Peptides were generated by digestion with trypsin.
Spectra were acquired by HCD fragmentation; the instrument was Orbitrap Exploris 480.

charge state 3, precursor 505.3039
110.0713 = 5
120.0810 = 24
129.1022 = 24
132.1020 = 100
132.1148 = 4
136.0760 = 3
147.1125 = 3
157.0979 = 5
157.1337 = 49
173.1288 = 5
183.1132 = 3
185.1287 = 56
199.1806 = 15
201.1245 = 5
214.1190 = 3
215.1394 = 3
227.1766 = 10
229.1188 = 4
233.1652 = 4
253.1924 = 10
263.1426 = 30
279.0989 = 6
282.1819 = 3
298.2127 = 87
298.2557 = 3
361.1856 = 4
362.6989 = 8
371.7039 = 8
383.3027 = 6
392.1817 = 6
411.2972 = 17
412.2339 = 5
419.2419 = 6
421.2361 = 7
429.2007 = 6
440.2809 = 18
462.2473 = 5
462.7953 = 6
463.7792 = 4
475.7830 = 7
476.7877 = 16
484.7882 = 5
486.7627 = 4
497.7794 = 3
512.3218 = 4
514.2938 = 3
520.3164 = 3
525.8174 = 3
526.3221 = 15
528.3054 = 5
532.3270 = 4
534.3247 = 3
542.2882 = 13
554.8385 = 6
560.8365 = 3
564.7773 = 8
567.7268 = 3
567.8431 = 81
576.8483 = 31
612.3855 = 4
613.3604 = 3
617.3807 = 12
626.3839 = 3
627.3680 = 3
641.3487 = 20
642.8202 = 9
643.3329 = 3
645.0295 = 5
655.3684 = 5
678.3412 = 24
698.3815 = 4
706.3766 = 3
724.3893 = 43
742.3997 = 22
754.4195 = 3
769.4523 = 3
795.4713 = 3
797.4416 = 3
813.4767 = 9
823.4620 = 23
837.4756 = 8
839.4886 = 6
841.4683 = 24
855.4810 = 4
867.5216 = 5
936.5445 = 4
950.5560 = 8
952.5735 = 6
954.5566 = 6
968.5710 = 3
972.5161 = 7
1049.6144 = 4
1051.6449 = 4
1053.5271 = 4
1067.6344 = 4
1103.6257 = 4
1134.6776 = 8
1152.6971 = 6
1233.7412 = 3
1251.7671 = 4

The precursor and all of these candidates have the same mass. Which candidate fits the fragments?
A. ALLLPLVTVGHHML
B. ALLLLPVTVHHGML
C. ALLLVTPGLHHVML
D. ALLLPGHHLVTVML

D.

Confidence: firm, 99%
Interpreted peaks:
mz,ion
132.1020,y1
263.1426,y2
185.1287,b2
298.2127,b3
411.2972,b4
839.4886,b8
952.5735,b9
476.7877,b9++
1051.6449,b10
526.3221,b10++
1152.6971,b11
576.8483,b11++
1251.7671,b12
626.3839,b12++
1134.6776,b11-H2O
567.8431,b11-H2O++
1233.7412,b12-H2O
617.3807,b12-H2O++
157.1337,a2
383.3027,a4
173.1288,int(VT-CO)
183.1132,int(VT-H2O)
199.1806,int(LL-CO)
201.1245,int(VT)
227.1766,int(LL)
429.2007,int(PGHH)
641.3487,int(PGHHLV)
110.0713,immonium H